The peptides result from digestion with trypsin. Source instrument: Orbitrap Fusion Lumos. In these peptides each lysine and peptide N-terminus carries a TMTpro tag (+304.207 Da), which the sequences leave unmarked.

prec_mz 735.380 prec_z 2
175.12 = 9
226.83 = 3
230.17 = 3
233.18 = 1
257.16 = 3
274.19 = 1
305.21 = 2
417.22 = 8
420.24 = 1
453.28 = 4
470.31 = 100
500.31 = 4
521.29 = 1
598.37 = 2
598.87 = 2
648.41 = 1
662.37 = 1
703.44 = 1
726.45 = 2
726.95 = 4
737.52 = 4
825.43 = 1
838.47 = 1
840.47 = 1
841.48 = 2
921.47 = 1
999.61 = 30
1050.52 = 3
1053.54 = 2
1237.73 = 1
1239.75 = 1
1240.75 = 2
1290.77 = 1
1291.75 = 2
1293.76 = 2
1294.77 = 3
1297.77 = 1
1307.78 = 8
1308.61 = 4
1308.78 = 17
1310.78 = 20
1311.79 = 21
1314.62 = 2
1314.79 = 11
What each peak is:
175.12	y1
417.22	y4
921.47	y8
1050.52	y9
420.24	b1
662.37	b3
825.43	b4
1053.54	b6
521.29	a2
305.21	cleaved tag
Likeliest peptide: DELYLDGNAR
Chance of being right: 0.85
Other possibilities: none of these, probability 0.15
Share of listed intensity explained: 10%
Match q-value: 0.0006
Termini: one end was not made by the enzyme
Stretches of unproven order: L5-D6, G7-A9